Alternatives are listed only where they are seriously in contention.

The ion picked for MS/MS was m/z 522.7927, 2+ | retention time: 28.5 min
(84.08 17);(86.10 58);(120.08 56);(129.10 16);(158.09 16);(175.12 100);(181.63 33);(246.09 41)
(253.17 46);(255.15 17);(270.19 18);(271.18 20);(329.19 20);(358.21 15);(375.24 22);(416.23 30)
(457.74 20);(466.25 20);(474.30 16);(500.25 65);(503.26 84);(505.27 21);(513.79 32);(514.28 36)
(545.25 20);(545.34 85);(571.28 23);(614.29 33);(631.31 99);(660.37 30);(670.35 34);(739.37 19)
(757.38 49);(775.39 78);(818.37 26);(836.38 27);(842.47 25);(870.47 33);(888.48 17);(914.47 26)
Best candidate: LRDDAVSLR
Reliability: secure
Could also be: nothing close
Molecular formula: C43H77N15O15
Theoretical neutral mass: 1043.5724 Da
Error: -1.4 ppm
Intensity explained: 61%
Cleavages seen: 8 of 8
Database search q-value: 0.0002
Annotated peaks: 86.10 -> imm(L/I) | 158.09 -> y1-NH3 | 175.12 -> y1 | 253.17 -> b2-NH3 | 270.19 -> b2 | 271.18 -> y2-NH3 | 358.21 -> y3-NH3 | 375.24 -> y3 | 457.74 -> y8-NH3(2+) | 466.25 -> y8(2+) | 474.30 -> y4 | 500.25 -> b4 | 513.79 -> precursor-H2O(2+) | 514.28 -> precursor-NH3(2+) | 545.34 -> y5 | 571.28 -> b5 | 660.37 -> y6 | 670.35 -> b6 | 739.37 -> b7-H2O | 757.38 -> b7 | 775.39 -> y7 | 842.47 -> a8 | 870.47 -> b8 | 914.47 -> y8-NH3

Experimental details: The origin of the sample is Arabidopsis thaliana. Sample conditions: genotype: DCS3 overexpression (HA tag); treatment: immunoprecipitation bait DCS3 (HA tag). The peptides result from digestion with trypsin. The mass spectrometer used was Orbitrap Fusion, with HCD as the fragmentation method.